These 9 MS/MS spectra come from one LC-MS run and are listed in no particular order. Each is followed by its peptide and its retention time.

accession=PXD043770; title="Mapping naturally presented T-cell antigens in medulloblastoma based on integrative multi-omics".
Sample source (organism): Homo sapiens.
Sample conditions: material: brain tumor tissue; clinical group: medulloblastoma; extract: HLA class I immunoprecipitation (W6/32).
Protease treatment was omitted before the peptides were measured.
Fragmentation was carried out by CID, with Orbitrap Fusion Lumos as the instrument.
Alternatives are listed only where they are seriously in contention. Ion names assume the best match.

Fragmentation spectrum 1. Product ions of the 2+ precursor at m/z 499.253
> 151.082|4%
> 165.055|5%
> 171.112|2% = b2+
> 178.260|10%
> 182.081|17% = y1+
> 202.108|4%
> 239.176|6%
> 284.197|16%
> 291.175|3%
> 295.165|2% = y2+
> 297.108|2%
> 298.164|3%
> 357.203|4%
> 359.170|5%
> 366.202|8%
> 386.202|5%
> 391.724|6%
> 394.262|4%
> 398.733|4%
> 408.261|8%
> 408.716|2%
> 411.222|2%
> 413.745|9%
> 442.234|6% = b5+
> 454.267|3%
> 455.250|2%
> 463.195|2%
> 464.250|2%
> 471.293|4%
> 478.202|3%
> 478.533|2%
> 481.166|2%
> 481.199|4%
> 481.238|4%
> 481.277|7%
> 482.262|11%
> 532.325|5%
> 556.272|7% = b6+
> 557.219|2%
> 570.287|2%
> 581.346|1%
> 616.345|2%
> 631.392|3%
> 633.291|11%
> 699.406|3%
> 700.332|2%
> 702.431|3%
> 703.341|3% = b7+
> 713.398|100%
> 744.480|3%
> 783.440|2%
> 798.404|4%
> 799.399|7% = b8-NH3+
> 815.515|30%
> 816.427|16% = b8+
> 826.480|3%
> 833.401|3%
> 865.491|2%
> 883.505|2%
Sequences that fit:
* AVVDGNFLY (confidence 0.95)
Likely also present: LGIPLHLAY [z=2] - 284.197 is b3+, 366.202 is y3+, 616.345 is y5+, 631.392 is b6+, 713.398 is y6+, 744.480 is b7+, 815.515 is b8+, 826.480 is y7+, 883.505 is y8+
Elution time: 69.2 minutes

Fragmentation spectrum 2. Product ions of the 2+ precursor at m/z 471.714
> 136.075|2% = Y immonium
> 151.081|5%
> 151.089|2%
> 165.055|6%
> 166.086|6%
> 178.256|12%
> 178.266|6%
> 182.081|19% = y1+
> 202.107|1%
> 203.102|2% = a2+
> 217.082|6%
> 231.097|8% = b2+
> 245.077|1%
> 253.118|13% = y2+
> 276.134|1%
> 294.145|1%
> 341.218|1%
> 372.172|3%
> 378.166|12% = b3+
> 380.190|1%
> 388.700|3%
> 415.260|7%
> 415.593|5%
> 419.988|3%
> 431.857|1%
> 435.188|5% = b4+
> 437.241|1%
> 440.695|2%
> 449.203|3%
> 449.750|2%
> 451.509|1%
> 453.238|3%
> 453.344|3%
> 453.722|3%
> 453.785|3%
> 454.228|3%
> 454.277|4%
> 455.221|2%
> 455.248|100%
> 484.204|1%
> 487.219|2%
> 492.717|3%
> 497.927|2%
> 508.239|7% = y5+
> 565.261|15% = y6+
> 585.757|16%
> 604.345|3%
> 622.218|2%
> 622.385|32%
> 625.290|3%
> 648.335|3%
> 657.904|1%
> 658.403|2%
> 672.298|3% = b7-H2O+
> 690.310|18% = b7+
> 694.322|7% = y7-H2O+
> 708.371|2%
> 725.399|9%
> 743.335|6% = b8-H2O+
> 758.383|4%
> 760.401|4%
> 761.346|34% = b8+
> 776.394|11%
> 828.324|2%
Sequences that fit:
* TEFGPGTAY (confidence 0.99)
Elution time: 50.2 minutes

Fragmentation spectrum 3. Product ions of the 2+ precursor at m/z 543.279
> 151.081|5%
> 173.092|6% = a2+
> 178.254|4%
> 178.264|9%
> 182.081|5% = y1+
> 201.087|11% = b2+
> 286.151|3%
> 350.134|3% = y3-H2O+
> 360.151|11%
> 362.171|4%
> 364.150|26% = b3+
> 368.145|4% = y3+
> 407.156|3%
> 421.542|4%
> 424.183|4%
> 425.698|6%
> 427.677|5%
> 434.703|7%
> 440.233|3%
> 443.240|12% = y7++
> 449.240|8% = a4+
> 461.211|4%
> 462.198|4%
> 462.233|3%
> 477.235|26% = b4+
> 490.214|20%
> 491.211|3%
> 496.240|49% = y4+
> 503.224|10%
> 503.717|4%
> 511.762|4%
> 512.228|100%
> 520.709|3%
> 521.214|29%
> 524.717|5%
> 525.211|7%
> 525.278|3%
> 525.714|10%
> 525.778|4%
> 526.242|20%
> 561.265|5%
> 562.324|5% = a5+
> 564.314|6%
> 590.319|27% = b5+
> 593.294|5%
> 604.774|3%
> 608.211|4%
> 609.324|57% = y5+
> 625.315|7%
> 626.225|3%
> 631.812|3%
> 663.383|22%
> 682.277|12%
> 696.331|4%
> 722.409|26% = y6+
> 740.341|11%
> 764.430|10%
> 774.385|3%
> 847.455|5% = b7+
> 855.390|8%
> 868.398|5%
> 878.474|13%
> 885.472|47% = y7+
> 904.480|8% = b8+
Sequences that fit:
* AEYLIKEGY (confidence 0.99)
Likely also present: FAQDVGRM[Oxidation]F [z=2] - 462.198 is b4+, 526.242 is y4+, 561.265 is b5+, 625.315 is y5+, 740.341 is y6+, 774.385 is b7+, 868.398 is y7+
Elution time: 46.6 minutes

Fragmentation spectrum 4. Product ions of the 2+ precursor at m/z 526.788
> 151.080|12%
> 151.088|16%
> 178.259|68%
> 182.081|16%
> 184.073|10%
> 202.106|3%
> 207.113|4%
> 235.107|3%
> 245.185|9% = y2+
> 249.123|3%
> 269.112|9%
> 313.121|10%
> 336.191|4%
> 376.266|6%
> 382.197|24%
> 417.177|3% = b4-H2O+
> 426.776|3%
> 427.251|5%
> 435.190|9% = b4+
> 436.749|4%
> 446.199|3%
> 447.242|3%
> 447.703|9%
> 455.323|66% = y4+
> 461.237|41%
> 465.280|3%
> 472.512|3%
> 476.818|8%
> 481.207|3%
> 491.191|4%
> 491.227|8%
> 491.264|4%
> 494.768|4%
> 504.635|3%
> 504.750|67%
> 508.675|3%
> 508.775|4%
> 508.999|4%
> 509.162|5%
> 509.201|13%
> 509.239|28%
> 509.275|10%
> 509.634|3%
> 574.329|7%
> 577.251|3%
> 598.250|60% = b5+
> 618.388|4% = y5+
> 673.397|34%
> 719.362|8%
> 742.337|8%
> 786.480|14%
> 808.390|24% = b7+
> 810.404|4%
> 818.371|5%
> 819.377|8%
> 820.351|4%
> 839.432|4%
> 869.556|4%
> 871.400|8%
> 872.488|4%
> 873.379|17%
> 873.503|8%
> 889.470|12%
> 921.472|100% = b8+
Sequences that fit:
* FASEYPLIL (confidence 0.95)
Elution time: 83.5 minutes

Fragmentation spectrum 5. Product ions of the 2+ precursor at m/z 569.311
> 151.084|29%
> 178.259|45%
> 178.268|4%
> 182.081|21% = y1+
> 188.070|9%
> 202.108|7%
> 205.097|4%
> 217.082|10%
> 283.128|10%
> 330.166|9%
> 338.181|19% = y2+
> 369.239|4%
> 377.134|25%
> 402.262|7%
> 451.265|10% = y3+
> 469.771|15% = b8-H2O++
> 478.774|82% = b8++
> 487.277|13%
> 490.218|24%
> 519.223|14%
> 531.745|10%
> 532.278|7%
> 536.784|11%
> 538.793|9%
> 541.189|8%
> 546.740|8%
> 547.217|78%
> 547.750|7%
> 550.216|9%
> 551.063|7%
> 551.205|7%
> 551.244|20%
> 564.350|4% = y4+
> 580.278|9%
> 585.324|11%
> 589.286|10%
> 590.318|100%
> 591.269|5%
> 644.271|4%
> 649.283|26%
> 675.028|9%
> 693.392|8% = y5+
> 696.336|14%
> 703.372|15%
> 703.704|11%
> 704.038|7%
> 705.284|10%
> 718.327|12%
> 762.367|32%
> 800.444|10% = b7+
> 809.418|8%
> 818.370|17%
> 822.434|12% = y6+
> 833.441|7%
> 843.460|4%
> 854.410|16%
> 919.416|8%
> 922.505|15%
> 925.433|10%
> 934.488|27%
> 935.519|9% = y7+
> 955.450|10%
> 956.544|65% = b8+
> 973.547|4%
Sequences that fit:
* TTLEELLRY (confidence 0.99)
Likely also present: YYGYPPLTY [z=2] - 283.128 is y2+, 547.217 is b4+, 590.318 is y5+, 644.271 is b5+, 854.410 is b7+, 955.450 is b8+
Elution time: 72.1 minutes

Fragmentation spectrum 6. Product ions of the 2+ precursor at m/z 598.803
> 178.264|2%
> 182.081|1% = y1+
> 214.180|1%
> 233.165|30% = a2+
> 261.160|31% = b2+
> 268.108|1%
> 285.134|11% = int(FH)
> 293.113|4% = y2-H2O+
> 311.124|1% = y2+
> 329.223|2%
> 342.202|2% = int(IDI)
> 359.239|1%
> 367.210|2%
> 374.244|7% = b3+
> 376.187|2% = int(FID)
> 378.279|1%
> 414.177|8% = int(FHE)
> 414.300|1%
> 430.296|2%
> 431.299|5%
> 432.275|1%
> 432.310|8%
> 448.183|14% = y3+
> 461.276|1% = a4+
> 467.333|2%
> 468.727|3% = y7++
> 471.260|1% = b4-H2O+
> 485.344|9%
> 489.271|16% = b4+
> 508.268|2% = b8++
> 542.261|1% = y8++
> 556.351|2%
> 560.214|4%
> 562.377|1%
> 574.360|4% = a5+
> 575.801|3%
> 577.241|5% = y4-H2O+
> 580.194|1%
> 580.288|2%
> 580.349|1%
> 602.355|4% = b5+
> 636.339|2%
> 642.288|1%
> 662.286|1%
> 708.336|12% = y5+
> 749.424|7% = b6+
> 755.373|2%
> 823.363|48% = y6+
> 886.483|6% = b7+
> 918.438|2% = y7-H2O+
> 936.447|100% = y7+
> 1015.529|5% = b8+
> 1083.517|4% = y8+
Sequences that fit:
* LFIDIFHEY (confidence 0.99)
Elution time: 83.9 minutes

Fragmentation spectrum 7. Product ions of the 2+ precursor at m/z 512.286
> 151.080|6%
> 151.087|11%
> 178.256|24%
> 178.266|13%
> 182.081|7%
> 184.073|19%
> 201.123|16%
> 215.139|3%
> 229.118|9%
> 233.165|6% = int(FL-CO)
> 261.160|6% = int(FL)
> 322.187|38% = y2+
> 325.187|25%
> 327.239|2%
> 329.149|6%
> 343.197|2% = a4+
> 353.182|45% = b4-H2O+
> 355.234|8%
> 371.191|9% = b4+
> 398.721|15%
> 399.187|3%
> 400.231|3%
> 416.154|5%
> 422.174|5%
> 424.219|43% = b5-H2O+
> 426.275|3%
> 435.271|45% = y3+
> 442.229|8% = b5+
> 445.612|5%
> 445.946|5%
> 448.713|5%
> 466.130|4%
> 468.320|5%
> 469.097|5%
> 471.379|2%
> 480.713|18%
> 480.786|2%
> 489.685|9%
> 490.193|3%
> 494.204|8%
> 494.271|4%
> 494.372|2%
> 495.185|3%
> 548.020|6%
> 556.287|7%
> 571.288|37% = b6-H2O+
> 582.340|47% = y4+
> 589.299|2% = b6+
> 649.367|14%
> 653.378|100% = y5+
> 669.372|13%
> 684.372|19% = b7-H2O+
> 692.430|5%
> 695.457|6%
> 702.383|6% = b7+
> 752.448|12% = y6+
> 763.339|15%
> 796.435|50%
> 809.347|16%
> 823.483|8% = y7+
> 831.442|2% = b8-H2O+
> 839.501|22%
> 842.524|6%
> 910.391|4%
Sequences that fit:
* EAAVAFLFR (confidence 0.99)
Elution time: 66.5 minutes

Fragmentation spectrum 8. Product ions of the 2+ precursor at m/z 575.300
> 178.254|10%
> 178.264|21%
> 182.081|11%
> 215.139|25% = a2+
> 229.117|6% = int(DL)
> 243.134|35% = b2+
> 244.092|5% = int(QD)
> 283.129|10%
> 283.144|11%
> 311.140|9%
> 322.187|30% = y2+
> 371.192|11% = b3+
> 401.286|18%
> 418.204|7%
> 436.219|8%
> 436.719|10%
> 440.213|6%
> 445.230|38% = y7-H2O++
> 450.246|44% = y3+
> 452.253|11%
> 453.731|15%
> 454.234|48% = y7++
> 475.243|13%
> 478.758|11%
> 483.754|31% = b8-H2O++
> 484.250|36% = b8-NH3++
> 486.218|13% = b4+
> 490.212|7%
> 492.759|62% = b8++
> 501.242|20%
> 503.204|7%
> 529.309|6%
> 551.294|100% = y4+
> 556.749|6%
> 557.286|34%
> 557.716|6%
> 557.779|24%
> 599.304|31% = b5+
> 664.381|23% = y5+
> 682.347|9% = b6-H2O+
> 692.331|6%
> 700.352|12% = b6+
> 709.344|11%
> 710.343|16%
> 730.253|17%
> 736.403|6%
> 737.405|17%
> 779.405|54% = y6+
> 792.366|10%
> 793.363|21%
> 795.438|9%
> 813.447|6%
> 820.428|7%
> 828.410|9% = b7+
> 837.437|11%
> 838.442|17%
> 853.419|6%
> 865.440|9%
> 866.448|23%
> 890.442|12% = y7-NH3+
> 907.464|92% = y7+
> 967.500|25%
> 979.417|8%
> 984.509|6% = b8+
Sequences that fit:
* IEQDLTQRF (confidence 0.99)
Elution time: 46.3 minutes

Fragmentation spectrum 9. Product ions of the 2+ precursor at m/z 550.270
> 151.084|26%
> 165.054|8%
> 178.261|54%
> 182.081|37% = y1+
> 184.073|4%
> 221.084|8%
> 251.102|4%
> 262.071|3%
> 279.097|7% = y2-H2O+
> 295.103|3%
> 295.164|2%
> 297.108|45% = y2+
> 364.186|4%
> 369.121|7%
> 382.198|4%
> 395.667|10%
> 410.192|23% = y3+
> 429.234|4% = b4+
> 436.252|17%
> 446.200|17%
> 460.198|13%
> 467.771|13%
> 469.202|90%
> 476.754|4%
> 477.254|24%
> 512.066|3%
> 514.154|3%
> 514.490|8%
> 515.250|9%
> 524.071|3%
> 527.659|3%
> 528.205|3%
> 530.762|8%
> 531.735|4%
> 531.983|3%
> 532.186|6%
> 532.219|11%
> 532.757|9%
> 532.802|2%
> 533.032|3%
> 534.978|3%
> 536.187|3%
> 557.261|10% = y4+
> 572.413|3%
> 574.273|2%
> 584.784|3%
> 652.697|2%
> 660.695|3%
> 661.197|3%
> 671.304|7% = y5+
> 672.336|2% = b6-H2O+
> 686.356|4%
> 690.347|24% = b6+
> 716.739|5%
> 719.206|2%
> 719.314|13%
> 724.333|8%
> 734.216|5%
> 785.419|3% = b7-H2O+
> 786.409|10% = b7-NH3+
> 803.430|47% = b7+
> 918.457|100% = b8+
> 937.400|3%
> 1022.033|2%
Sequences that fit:
* VLSENFLDY (confidence 0.99)
Elution time: 74.6 minutes